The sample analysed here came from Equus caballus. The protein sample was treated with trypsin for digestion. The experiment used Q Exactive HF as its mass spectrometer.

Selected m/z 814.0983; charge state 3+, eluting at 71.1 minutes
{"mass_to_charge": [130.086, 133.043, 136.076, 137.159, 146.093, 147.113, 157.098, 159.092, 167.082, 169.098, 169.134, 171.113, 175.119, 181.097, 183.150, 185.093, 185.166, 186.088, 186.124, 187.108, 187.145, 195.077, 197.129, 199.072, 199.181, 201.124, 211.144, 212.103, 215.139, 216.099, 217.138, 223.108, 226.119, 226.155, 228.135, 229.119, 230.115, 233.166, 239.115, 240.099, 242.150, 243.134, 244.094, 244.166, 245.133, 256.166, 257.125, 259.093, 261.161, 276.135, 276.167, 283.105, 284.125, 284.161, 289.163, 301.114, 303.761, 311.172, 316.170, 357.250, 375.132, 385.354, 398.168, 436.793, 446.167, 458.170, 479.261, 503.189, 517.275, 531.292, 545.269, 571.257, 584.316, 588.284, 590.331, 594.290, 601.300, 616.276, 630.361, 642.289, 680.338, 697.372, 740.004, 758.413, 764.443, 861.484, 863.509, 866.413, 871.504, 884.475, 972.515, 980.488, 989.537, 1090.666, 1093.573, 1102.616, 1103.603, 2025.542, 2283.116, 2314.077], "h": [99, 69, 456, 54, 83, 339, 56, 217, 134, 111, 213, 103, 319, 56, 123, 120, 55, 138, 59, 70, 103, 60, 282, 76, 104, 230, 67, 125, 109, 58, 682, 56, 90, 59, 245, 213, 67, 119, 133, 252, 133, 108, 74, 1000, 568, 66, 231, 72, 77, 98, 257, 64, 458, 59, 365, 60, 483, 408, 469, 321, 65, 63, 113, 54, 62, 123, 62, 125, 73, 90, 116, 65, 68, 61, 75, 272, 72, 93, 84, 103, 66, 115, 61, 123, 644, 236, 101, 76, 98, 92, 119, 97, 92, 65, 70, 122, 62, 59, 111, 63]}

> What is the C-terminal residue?
K (lysine).

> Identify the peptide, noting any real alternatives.
* MLAAPVNPADINMIQGNYGILPK (prob. 0.99)

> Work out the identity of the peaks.
130.086	y_1-NH3
136.076	immonium Y
147.113	y_1
217.138	a_2
226.155	y_2-H2O
244.166	y_2
245.133	b_2
256.166	LAA internal
284.125	PAD internal
311.172	PVN internal
316.170	b_3
357.250	y_3
398.168	NPAD internal
479.261	PVNPA internal
594.290	PVNPAD internal
642.289	PADINM internal
697.372	b_7
861.484	y_8
972.515	y_9-NH3
980.488	b_10
989.537	y_9
1093.573	b_11

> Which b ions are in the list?
b2, b3, b7, b10 and b11.

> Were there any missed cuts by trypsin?
Count: 0.

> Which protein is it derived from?
Enoyl-[acyl-carrier-protein] reductase, mitochondrial (MECR, F6VK27), residues 77 to 99.

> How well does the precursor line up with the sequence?
Theoretical m/z = 814.0958, thus error = +3.1 ppm.